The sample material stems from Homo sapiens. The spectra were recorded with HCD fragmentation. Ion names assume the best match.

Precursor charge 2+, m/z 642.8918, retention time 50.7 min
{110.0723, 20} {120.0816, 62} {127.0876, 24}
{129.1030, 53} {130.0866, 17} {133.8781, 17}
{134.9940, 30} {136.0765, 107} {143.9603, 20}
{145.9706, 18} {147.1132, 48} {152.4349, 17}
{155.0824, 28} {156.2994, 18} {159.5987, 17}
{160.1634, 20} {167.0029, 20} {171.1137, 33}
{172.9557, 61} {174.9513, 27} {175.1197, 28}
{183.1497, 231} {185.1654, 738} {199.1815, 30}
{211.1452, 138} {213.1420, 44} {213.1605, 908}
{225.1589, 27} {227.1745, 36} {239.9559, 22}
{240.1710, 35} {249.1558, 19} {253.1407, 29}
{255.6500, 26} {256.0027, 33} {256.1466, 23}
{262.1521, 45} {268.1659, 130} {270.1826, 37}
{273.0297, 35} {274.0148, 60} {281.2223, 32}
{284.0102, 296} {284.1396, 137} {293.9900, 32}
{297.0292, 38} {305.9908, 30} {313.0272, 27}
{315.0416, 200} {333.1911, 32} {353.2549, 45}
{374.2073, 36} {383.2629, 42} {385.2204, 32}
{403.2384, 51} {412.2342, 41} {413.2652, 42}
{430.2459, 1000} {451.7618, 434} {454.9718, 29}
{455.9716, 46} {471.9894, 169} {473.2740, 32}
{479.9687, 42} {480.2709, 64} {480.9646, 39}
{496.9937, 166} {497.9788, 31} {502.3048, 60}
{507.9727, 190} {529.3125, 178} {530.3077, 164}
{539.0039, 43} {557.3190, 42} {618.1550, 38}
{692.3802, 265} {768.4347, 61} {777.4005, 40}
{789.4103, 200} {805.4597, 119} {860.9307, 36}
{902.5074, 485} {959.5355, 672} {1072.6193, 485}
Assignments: 127.0876 is GP-CO internal | 129.1030 is y1-H2O | 130.0866 is y1-NH3 | 136.0765 is Y immonium | 147.1132 is y1 | 155.0824 is GP internal | 171.1137 is LG internal | 183.1497 is PI-CO internal | 185.1654 is a2 | 199.1815 is LL-CO internal | 211.1452 is PI internal | 213.1605 is b2 | 227.1745 is LL internal | 256.1466 is PW-CO internal | 268.1659 is LGP internal | 284.1396 is PW internal | 333.1911 is y2 | 374.2073 is PIY internal | 383.2629 is b4 | 403.2384 is y6++ | 412.2342 is y3-H2O | 430.2459 is y3 | 451.7618 is y7++ | 473.2740 is PIYV internal | 480.2709 is y8++ | 529.3125 is y4 | 692.3802 is y5 | 805.4597 is y6 | 902.5074 is y7 | 959.5355 is y8 | 1072.6193 is y9
Plausible peptides:
1) VLLGPIYVPWK [confident, 99%]
Modified residues: none; Calculated monoisotopic mass: 1283.7642 Da; Precursor error: +3.8 ppm; Matched intensity: 69%; Source protein: Signal-regulatory protein gamma (SIRPG, Q9P1W8); Precursor neutral mass: 1283.769 Da